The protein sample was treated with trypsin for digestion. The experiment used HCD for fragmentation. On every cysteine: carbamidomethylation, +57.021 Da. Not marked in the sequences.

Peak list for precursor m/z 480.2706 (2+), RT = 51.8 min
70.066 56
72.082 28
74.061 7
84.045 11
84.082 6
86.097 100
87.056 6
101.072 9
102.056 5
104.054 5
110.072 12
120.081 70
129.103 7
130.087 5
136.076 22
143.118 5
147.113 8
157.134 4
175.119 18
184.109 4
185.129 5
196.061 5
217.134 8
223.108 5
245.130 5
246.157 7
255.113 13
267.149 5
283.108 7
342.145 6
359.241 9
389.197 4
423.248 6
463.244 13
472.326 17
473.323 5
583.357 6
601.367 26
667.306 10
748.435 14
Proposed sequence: NPFELLAR - very high
Mods: none
Formula: C44H70N12O12
Precursor mass error: +3.2 ppm
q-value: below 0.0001
Order taken from the database: none
What each peak is: {"70.066": "imm(P)", "84.045": "imm(E-H2O)", "86.097": "imm(L/I)", "87.056": "a1", "102.056": "imm(E)", "120.081": "imm(F)", "157.134": "int(LA-CO)", "175.119": "y1", "184.109": "a2", "185.129": "int(LA)", "217.134": "int(PF-CO)", "245.130": "int(PF)", "246.157": "y2", "342.145": "b3-NH3", "359.241": "y3", "423.248": "y7 2+", "472.326": "y4", "583.357": "y5-H2O", "601.367": "y5", "748.435": "y6"}